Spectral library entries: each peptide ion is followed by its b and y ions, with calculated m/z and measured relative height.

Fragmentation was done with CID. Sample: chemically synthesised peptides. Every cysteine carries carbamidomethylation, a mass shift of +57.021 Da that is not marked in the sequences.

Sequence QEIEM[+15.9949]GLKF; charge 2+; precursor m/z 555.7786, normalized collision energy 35
(166.0863 22) y(1)
(294.1812 100) y(2)
(371.1925 11) b(3)
(427.2280 33) y(7) 2+
(464.2867 78) y(4)
(473.2391 33) b(8) 2+
(611.3221 44) y(5)
(740.3647 56) y(6)
(817.3760 44) b(7)
(853.4488 44) y(7)

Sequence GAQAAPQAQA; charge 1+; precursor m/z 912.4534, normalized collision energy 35
(328.1616 5) b(4)
(399.1987 3) b(5)
(417.2092 2) y(4)
(496.2514 34) b(6)
(624.3100 47) b(7)
(695.3471 68) b(8)
(823.4057 100) b(9)

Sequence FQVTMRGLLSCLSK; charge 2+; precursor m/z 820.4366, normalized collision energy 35
(234.1448 6) y(2)
(276.1343 24) b(2)
(347.2289 14) y(3)
(375.2027 7) b(3)
(410.7335 2) y(7) 2+
(467.2524 2) b(8) 2+
(476.2504 3) b(4)
(507.2596 24) y(4)
(517.2948 2) y(9) 2+
(523.7944 5) b(9) 2+
(567.3104 5) b(10) 2+
(582.8150 2) y(10) 2+
(594.2916 68) y(5)
(607.2908 4) b(5)
(633.3389 14) y(11) 2+
(647.3257 7) b(11) 2+
(682.8730 34) y(12) 2+
(703.8678 5) b(12) 2+
(707.3756 36) y(6)
(747.3838 23) b(13) 2+
(763.3920 36) b(6)
(877.4811 24) y(8)
(933.4975 47) b(8)
(1033.5823 16) y(9)
(1046.5815 100) b(9)
(1133.6135 43) b(10)
(1164.6228 15) y(10)
(1265.6704 31) y(11)
(1293.6442 26) b(11)
(1364.7389 25) y(12)
(1406.7283 57) b(12)
(1493.7604 28) b(13)